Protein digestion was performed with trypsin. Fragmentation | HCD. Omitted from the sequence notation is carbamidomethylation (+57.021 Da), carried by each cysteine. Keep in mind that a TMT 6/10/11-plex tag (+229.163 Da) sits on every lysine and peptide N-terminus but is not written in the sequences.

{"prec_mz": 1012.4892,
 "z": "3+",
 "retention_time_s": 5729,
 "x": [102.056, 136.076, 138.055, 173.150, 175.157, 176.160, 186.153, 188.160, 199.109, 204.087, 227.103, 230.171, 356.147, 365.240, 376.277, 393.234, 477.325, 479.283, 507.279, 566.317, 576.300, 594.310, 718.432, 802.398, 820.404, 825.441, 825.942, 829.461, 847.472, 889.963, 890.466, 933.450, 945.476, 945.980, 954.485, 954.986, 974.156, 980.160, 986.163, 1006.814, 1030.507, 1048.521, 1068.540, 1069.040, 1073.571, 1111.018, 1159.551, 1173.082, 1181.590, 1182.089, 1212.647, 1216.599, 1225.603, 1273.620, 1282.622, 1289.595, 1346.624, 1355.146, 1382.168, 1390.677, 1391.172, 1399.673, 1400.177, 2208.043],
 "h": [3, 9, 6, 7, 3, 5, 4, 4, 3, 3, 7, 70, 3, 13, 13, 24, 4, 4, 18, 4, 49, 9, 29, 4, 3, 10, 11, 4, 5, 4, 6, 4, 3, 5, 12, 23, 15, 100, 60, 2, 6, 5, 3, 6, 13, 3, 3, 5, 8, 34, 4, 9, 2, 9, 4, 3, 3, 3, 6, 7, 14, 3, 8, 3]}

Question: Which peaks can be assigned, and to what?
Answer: [(102.056, "imm. E"), (136.076, "imm. Y"), (230.171, "cleaved tag"), (356.147, "int PEE"), (365.240, "a1"), (376.277, "y1"), (393.234, "b1"), (477.325, "y2"), (479.283, "a2"), (507.279, "b2"), (576.300, "b3-H3PO4"), (718.432, "y5"), (802.398, "b5-H3PO4"), (825.441, "y13++"), (825.942, "y13++ isotope"), (829.461, "y6-H2O"), (847.472, "y6"), (889.963, "y14++"), (890.466, "y14++ isotope"), (945.476, "y15-H2O++"), (945.980, "y15-NH3++"), (954.485, "y15++"), (954.986, "y15++ isotope"), (1006.814, "precursor-NH3+++"), (1030.507, "b7-H3PO4"), (1068.540, "y17++"), (1069.040, "y17++ isotope"), (1073.571, "y8"), (1159.551, "b8-H3PO4"), (1173.082, "y19-NH3++"), (1181.590, "y19++"), (1212.647, "y9-NH3")]

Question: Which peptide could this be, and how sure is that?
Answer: YNS[+79.9663]PELDEEGYSIRPEEPGSTK
Conf.: 0.99

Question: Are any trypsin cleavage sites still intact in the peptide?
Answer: Missed cleavages: none.